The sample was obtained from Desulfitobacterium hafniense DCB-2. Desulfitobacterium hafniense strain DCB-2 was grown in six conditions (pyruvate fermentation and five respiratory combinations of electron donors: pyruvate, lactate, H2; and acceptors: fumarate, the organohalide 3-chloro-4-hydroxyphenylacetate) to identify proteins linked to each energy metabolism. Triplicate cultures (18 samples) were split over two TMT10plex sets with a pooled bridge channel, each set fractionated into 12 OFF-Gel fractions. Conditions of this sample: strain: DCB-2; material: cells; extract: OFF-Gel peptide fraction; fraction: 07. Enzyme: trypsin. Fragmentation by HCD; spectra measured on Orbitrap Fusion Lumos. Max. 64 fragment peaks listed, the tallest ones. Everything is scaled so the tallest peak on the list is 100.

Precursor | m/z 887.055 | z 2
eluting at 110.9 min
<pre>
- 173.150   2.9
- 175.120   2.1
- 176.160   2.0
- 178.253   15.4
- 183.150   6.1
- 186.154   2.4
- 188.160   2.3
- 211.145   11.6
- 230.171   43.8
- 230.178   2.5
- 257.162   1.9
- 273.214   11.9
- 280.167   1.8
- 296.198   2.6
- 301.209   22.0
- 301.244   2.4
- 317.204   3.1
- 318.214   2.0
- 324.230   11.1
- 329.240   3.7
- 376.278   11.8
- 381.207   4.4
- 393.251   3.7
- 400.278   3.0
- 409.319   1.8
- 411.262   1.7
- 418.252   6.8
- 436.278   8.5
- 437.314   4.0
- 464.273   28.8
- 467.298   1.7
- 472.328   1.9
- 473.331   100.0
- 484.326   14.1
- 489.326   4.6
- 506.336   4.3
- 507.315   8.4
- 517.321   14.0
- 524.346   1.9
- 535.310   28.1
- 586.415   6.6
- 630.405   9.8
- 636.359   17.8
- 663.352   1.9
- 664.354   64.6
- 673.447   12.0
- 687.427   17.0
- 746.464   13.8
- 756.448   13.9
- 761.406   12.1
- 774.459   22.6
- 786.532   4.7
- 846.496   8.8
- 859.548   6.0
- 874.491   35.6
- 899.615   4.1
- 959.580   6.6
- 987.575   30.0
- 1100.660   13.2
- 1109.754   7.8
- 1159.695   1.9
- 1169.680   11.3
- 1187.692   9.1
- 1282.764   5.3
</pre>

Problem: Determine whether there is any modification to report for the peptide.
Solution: Yep: a TMT 6/10/11-plex tag on the N-terminus and a TMT 6/10/11-plex tag on K12.

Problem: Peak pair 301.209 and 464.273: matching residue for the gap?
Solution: Gap 163.064: tyrosine (Y), residue mass 163.063.

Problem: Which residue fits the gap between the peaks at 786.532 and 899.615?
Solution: gap=113.083; residue=leucine or isoleucine (L/I); residue mass=113.084

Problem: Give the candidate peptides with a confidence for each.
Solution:
  [TMT6plex]-AYAEPLLISIPK[TMT6plex]	confident

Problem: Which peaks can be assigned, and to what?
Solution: 376.278: y1, 473.331: y2, 586.415: y3, 673.447: y4, 786.532: y5, 899.615: y6, 1109.754: y8, 301.209: b1, 464.273: b2, 535.310: b3, 664.354: b4, 761.406: b5, 874.491: b6, 987.575: b7, 1100.660: b8, 1187.692: b9, 1169.680: b9-H2O, 1282.764: b10-H2O, 273.214: a1, 436.278: a2, 507.315: a3, 636.359: a4, 846.496: a6, 959.580: a7, 1159.695: a9, 183.150: internal-PL-CO, 211.145: internal-PL, 324.230: internal-PLL, 411.262: internal-ISIP, 437.314: internal-PLLI, 524.346: internal-PLLIS, 230.171: cleaved tag

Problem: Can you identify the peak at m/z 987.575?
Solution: The annotation at m/z 987.575 is b7, which stands for the first 7 residues (AYAEPLL), charge 1+.